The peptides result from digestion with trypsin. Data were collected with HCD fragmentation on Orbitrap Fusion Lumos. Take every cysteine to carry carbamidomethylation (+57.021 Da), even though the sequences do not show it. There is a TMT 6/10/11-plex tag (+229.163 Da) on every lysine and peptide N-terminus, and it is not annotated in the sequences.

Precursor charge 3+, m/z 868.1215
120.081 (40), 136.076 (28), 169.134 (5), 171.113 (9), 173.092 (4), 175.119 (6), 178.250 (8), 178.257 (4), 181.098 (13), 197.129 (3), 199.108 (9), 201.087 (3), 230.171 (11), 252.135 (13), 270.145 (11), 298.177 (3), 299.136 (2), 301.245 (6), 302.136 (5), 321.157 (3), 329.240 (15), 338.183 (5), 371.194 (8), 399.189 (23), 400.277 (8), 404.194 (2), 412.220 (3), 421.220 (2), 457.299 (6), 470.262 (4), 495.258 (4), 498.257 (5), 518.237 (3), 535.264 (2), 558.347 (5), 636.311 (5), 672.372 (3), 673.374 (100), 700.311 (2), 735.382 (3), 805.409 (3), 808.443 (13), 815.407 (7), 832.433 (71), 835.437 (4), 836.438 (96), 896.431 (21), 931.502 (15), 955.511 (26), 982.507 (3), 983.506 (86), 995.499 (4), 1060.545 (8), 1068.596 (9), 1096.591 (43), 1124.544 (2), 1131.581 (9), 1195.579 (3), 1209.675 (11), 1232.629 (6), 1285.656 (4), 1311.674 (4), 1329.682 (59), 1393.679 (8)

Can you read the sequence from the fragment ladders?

The neutral mass is 2601.343 Da for the 3+ precursor at m/z 868.1215.

y series | from C-terminus | start H2O + H+ (19.018):
y1 175.119: +156.101 = R
y2 338.183: +163.064 = Y
y? 700.311: +362.128 = a gap, left open
y? 896.431: +196.120 = a mass that would fit P + V
y? 995.499: +99.068 = V
y? 1124.544: +129.045 = E
y? 1195.579: +71.035 = A
y? 1393.679: +198.100 = a mass that would fit P + T
The gap from the last y ion to the whole peptide (MH+) is 1208.67, which corresponds to a gap, left open

Stepping through the b ions from the N-terminus, beginning from a proton (1.007):
b1 329.240: +328.233 = V with the terminal +229.16
b2 400.277: +71.037 = A
b3 457.299: +57.022 = G
b4 558.347: +101.048 = T
b5 673.374: +115.027 = D
b6 836.438: +163.064 = Y
b7 983.506: +147.068 = F
b8 1096.591: +113.085 = L/I
b9 1209.675: +113.084 = L/I

Sequence with mass gaps: VAGTDYFLL<gap 198.100>AEV<gap 196.120><gap 362.128>YR. Each L may be isoleucine.

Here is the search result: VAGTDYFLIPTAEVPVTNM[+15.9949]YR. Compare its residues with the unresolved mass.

198.100 Da is PT, whose residues add up to 198.100.
196.120 Da is PV, whose residues add up to 196.121.
362.128 Da is TNM[+15.9949], whose residues add up to 362.126.
Calculated mass 2601.335 Da; observed 2601.343 Da.

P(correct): 99%
Fragment assignments: b5 = 673.374 | b6 = 836.438 | b7 = 983.506 | y7-CH4SO = 832.433 | y12-CH4SO = 1329.682 | b8 = 1096.591 | Imm-F = 120.081 | Imm-Y = 136.076 | a7 = 955.511 | int(PTAE) = 399.189 | y7 = 896.431 | b1 = 329.240 | y8-CH4SO = 931.502 | int(PT-H2O) = 181.098 | int(PTA-H2O) = 252.135 | a6 = 808.443 | int(PTA) = 270.145 | b9 = 1209.675 | cleaved tag = 230.171 | a8 = 1068.596 | int(PT-CO) = 171.113 | y10-CH4SO = 1131.581 | int(PT) = 199.108 | b2 = 400.277 | y9-CH4SO = 1060.545 | y12 = 1393.679 | a1 = 301.245 | b3 = 457.299 | y1 = 175.119 | y11-CH4SO = 1232.629 | y8^2+ = 498.257 | int(VP-CO) = 169.134 | y5-CH4SO = 636.311 | y2 = 338.183 | b4 = 558.347 | int(TAE) = 302.136 | int(TA) = 173.092 | y8 = 995.499 | int(VP) = 197.129 | y2-NH3 = 321.157 | y6-CH4SO = 735.382 | int(PVT) = 298.177 | int(AE) = 201.087 | y10 = 1195.579 | int(PVTN) = 412.220 | y5 = 700.311 | y4-CH4SO = 535.264 | y9 = 1124.544 | y3-CH4SO = 421.220